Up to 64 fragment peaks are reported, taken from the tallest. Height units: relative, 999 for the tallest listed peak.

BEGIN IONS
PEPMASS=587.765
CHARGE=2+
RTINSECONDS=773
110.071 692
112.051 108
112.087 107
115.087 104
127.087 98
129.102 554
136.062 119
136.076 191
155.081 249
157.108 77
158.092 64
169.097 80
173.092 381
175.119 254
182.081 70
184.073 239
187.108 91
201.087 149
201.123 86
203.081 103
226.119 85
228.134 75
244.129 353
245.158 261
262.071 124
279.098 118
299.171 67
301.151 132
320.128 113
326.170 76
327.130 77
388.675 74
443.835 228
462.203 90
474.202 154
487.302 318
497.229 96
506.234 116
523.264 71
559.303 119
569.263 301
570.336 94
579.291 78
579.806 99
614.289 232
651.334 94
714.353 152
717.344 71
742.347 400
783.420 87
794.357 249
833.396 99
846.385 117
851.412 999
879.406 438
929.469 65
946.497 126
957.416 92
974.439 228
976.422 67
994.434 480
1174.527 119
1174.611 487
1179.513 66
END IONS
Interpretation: AEQERQHNY, confident
Modifications: none | Molecular formula: C48H71N17O18 | Explained intensity: 41% | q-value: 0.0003 | From protein: Pre-mRNA-processing-splicing factor 8 (PRPF8, Q6P2Q9) | Residues: 786-794 | Organism: Homo sapiens | Precursor neutral mass: 1173.515 Da | Order not fixed by the main ion series: A1-E2
Explained peaks:
- 110.071: H immonium
- 112.087: R-NH3 immonium
- 136.076: Y immonium
- 173.092: a2
- 182.081: y1
- 201.087: b2
- 279.098: y2-NH3
- 301.151: a3
- 497.229: b8^2
- 614.289: b5
- 714.353: a6
- 717.344: y5
- 742.347: b6
- 846.385: y6
- 851.412: a7
- 879.406: b7
- 957.416: y7-NH3
- 974.439: y7
- 976.422: b8-NH3
- 1174.527: prec

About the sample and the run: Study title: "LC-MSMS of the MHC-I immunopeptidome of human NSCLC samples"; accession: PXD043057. The sample was obtained from Homo sapiens. Recorded for this sample: material: lung tumor tissue; clinical group: non-small cell lung carcinoma; extract: MHC class I immunoprecipitation (W6/32), eluted peptides. The experiment did not involve protease digestion of the sample. MS used: orbitrap.